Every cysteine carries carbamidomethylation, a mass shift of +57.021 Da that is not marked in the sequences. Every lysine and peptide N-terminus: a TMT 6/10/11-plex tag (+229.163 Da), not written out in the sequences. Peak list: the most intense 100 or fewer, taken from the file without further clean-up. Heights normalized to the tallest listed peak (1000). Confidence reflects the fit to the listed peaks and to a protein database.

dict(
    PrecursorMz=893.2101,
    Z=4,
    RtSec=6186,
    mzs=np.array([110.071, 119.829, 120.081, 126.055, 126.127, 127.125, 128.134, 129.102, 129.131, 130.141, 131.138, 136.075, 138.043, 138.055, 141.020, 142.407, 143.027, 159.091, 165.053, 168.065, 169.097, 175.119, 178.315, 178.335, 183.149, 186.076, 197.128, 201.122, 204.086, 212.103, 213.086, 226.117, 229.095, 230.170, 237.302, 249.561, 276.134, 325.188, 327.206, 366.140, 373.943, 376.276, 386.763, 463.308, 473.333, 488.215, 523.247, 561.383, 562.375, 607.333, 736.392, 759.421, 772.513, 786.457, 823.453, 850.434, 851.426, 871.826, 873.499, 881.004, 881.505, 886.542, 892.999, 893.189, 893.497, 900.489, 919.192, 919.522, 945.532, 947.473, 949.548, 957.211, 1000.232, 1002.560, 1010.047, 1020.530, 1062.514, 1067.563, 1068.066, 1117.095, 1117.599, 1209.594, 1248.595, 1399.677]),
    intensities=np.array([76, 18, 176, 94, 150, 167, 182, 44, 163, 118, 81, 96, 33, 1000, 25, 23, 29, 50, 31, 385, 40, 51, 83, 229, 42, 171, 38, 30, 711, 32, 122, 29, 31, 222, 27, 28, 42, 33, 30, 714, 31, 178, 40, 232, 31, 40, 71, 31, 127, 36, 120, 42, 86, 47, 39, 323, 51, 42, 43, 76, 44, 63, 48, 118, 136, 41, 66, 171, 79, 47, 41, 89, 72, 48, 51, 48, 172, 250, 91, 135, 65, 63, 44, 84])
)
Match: VMFENPDFQVDEESEEFRLLNPLVSK (99%)
Mods: only the fixed ones
Calculated mass: 3568.8165 Da
Precursor mass error: -1.5 ppm
Share of listed intensity explained: 38%
Protein's organism: Homo sapiens
Precursor neutral mass: 3568.811 Da
Residues the ladder does not order: V1-E4, P6-D7, S14-N21, P22-L23
Matched peaks: 120.08 imm. F, 126.13 tag reporter, 127.13 tag reporter, 128.13 tag reporter, 129.13 tag reporter, 130.14 tag reporter, 131.14 tag reporter, 230.17 cleaved tag, 325.19 int. LNP, 376.28 y1, 386.76 y5++, 463.31 y2, 488.22 int. FENP, 562.38 y3, 736.39 b4, 772.51 y5, 850.43 b5, 881.00 y13++, 881.51 y13++ isotope, 945.53 y14++, 1010.05 y15++, 1062.51 b7, 1067.56 y16++, 1068.07 y16++ isotope, 1117.10 y17++, 1117.60 y17++ isotope, 1209.59 b8, 1399.68 b21++

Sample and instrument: The biological source of the sample is Homo sapiens. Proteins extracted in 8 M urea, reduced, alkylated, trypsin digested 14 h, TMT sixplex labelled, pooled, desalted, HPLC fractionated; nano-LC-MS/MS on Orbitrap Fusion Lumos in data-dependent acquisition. Sample conditions: material: cultured cells. Protease used: trypsin. MS instrument: Orbitrap Fusion Lumos | fragmentation: HCD.